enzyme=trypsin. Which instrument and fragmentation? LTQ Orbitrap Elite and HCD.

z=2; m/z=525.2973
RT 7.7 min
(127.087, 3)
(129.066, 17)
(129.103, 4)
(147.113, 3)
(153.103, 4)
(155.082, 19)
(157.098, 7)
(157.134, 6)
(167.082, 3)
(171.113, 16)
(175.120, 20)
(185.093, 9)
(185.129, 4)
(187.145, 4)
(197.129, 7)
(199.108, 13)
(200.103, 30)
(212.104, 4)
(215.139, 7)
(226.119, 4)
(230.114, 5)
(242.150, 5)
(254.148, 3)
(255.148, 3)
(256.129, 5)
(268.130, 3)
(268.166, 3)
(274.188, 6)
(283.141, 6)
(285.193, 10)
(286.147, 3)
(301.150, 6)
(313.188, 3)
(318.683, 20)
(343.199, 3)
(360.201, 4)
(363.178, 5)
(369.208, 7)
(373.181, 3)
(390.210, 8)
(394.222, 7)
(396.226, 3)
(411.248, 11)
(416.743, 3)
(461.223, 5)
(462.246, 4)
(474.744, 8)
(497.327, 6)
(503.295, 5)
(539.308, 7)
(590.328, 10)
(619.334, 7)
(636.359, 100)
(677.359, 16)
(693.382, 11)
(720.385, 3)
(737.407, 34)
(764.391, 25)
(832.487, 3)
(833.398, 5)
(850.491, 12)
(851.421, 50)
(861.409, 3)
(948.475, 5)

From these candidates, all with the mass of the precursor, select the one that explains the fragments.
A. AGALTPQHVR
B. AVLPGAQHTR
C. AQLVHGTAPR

A, sequence AGALTPQHVR.

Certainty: secure, 99%
Marked peaks: 129.066 (b2); 157.134 (int AL-CO); 171.113 (int TP-CO); 175.120 (y1); 185.129 (int AL); 187.145 (int LT-CO); 197.129 (int LT-H2O); 199.108 (int TP); 200.103 (b3); 215.139 (int LT); 226.119 (int PQ); 242.150 (int GAL); 274.188 (y2); 285.193 (a4); 313.188 (b4); 318.683 (y5^2); 343.199 (int GALT); 360.201 (y6-H2O^2); 363.178 (int PQH); 369.208 (y6^2); 394.222 (y3-NH3); 396.226 (b5-H2O); 411.248 (y3); 416.743 (y7-H2O^2); 462.246 (int PQHV); 539.308 (y4); 619.334 (y5-NH3); 636.359 (y5); 720.385 (y6-NH3); 737.407 (y6); 832.487 (y7-H2O); 850.491 (y7)